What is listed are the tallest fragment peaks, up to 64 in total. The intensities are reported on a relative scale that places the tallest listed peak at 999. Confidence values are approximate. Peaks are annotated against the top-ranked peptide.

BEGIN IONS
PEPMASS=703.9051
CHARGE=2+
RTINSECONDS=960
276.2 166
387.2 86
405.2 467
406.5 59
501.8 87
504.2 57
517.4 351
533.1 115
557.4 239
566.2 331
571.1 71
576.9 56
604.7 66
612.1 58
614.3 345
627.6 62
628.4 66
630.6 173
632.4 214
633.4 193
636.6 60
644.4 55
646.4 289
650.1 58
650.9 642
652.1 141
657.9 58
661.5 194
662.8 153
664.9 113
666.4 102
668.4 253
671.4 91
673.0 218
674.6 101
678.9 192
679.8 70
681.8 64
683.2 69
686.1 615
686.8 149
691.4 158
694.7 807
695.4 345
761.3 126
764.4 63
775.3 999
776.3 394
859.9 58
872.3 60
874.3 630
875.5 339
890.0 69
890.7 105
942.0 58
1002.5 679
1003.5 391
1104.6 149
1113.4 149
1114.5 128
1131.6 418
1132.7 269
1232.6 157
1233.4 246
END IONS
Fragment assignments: 517.4 = y4, 646.4 = y5, 775.3 = y6, 874.3 = y7, 1002.5 = y8, 501.8 = y8++, 1131.6 = y9, 566.2 = y9++, 630.6 = y10++, 276.2 = b2, 405.2 = b3, 632.4 = b5, 761.3 = b6, 1104.6 = b9, 1232.6 = b10, 628.4 = y5-H2O, 557.4 = y9-H2O++, 387.2 = b3-H2O, 614.3 = b5-H2O, 872.3 = b7-H2O, 694.7 = precursor-H2O++, 776.3 = y6 isotope, 875.5 = y7 isotope, 1003.5 = y8 isotope, 1132.7 = y9 isotope
Likeliest peptide: FKEKVEETLKR
Estimated confidence: 0.99
Other candidates: n/a
PTMs: none
Molecular formula: C63H107N17O19
Cleavages seen: 9 of 10
Protein match: Probable ATP-dependent RNA helicase DDX49 (DDX49, Q9Y6V7)
Organism: Homo sapiens
Neutral mass: 1405.796 Da
Stretches of unproven order: T8-L9

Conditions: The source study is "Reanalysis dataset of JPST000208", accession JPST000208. Source organism: Homo sapiens. Digested with trypsin. Spectra were acquired on LTQ Orbitrap Velos. MS2 resolution: low (0.5 m/z tolerance).